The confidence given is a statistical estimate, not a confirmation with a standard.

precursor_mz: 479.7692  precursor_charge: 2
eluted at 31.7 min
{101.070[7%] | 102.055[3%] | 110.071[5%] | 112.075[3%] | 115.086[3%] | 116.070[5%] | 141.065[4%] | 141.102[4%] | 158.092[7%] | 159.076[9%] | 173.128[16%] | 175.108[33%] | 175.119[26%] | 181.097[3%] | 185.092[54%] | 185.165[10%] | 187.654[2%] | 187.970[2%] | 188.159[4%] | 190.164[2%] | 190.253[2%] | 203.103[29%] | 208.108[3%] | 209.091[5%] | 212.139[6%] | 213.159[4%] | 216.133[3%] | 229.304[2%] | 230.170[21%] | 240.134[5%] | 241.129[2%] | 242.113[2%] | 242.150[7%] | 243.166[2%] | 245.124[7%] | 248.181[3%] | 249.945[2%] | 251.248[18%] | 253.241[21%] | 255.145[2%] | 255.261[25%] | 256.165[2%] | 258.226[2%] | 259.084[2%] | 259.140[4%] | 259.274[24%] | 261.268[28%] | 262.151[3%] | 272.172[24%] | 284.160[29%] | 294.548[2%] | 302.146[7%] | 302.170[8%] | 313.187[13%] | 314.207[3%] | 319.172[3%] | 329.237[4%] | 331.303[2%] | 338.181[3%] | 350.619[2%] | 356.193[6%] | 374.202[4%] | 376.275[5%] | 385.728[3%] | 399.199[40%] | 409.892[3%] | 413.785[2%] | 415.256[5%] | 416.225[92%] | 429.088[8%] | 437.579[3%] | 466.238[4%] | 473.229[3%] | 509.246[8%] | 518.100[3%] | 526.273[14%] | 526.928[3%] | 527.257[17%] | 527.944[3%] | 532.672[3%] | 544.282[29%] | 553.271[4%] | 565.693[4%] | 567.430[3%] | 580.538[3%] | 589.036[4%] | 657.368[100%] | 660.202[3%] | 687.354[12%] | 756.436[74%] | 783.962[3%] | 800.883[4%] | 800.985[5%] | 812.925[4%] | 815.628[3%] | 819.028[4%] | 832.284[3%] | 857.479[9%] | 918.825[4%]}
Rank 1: TTVLQPGSR (99%)
Mods: none
Chemical formula: C40H71N13O14
Calculated mass: 957.5243 Da
Error: -0.5 ppm
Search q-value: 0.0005
From protein: Laminin, beta 1 (MGAL_10B068290, A0A8B6D042)
Protein positions: 648-656
Protein's organism: Mytilus galloprovincialis
Residues whose order the peaks leave open: none
Fragment annotation: 657.37 y6+; 416.23 y4+; 756.44 y7+; 185.09 b2-H2O+; 399.20 y4-NH3+; 175.11 a2+; 544.28 y5+; 203.10 b2+; 284.16 b3-H2O+; 175.12 y1+; 527.26 y5-NH3+; 526.27 y5-H2O+; 185.17 int(VL-CO); 857.48 y8+; 302.17 b3+; 242.15 int(LQ); 158.09 y1-NH3+; 101.07 imm(Q); 245.12 y2-NH3+; 302.15 y3-NH3+; 415.26 b4+; 213.16 int(VL); 314.21 int(TVL); 319.17 y3+; 262.15 y2+; 242.11 int(PGS)

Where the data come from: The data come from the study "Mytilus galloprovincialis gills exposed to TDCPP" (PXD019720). The origin of the sample is Mytilus galloprovincialis. The sample: run type: fraction series; material: gills; mixed conditions: control, solvent control (acetone) and TDCPP 10 µg/L at 7 and 28 days; extract: high pH reversed-phase peptide fraction; fraction: fraction 1. Proteins were proteolysed with trypsin. The measurements were made on LTQ Orbitrap Elite.